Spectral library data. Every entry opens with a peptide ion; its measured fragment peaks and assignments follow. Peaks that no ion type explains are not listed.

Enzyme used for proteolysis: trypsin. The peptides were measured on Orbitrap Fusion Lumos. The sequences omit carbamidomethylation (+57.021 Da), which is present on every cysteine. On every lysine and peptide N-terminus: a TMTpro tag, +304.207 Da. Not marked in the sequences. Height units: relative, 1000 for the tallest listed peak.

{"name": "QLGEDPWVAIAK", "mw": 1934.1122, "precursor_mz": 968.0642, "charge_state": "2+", "mz_array": [256.144, 284.139, 305.215, 383.208, 405.279, 433.273, 451.321, 454.245, 518.362, 522.358, 546.358, 567.328, 603.380, 635.442, 638.366, 704.424, 706.479, 732.423, 805.547, 829.441, 830.426, 847.448, 944.500, 959.062, 959.552, 991.622, 1088.679, 1102.585, 1130.581, 1201.650, 1203.708, 1229.649, 1300.685, 1332.749, 1389.774, 1413.769, 1484.811, 1502.855], "intensity_array": [31, 47, 75, 43, 68, 368, 307, 64, 43, 392, 167, 21, 66, 196, 19, 31, 341, 156, 133, 30, 23, 1000, 41, 41, 27, 29, 559, 78, 150, 35, 57, 207, 182, 24, 59, 108, 55, 64], "label": ["int PW-CO", "int PW", "tag ion", "int PWV", "a1", "b1", "y1", "int PWVA", "a2", "y2", "b2", "int PWVAI", "b3", "y3", "int PWVAIA", "a4", "y4", "b4", "y5", "b5-H2O", "b5-NH3", "b5", "b6", "prec-H2O 2+", "prec-NH3 2+", "y6", "y7", "a7", "b7", "a8", "y8", "b8", "b9", "y9", "y10", "b10", "b11", "y11"]}
Reliability: 99%

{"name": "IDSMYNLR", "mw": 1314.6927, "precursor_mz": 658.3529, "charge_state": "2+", "mz_array": [136.075, 175.119, 271.176, 288.202, 305.214, 385.220, 390.304, 402.245, 418.298, 533.325, 565.308, 620.358, 696.349, 723.406, 751.397, 783.380, 881.383, 898.410, 914.460, 1028.500], "intensity_array": [267, 478, 102, 114, 225, 146, 121, 76, 187, 265, 83, 287, 60, 67, 456, 1000, 61, 148, 105, 156], "label": ["imm Y", "y1", "y2-NH3", "y2", "tag ion", "y3-NH3", "a1", "y3", "b1", "b2", "y4", "b3", "y5", "a4", "b4", "y6", "y7-NH3", "y7", "b5", "b6"]}
Reliability: 99%

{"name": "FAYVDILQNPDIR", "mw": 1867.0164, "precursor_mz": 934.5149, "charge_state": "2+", "mz_array": [175.119, 213.086, 271.175, 288.202, 305.213, 326.170, 378.164, 386.202, 424.287, 452.282, 483.254, 495.322, 500.281, 523.319, 597.297, 614.323, 658.388, 686.382, 725.358, 742.380, 757.456, 785.451, 855.467, 900.476, 925.508, 926.002, 968.550, 985.563, 1013.560, 1066.543, 1083.576, 1126.644, 1182.643, 1254.702, 1345.708, 1368.746, 1416.745, 1580.824], "intensity_array": [126, 29, 38, 1000, 97, 14, 20, 22, 140, 333, 119, 34, 127, 241, 72, 78, 59, 229, 20, 61, 19, 118, 91, 463, 28, 41, 539, 27, 222, 25, 161, 139, 133, 93, 153, 65, 235, 73], "label": ["y1", "int PD", "y2-NH3", "y2", "tag ion", "int PDI", "int YVD", "y3-NH3", "a1", "b1", "y4-NH3", "a2", "y4", "b2", "y5-NH3", "y5", "a3", "b3", "y6-NH3", "y6", "a4", "b4", "y7", "b5", "prec-H2O 2+", "prec-NH3 2+", "y8", "a6", "b6", "y9-NH3", "y9", "b7", "y10", "b8", "y11", "b9", "y12", "b11"]}
Reliability: 99%

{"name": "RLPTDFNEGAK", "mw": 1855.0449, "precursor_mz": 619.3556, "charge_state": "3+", "mz_array": [231.161, 305.214, 314.134, 444.266, 451.320, 461.315, 517.799, 522.357, 546.407, 557.372, 574.823, 579.378, 613.680, 639.344, 667.854, 703.373, 708.422, 887.525, 969.531, 1034.596, 1148.640, 1249.682, 1277.684, 1282.656, 1334.704, 1377.743, 1405.737], "intensity_array": [59, 68, 42, 1000, 295, 93, 37, 159, 38, 268, 177, 421, 142, 167, 217, 74, 167, 359, 219, 45, 74, 84, 77, 61, 64, 139, 70], "label": ["b1 2+", "tag ion", "int PTD", "b5 2+", "y1", "b1", "b6 2+", "y2", "a2", "b2-NH3", "b7 2+", "y3", "prec-NH3 3+", "b8 2+", "b9 2+", "b10 2+", "y4", "b5", "y6", "b6", "b7", "a8", "b8", "y9", "b9", "y10-H2O", "b10"]}
Reliability: 99%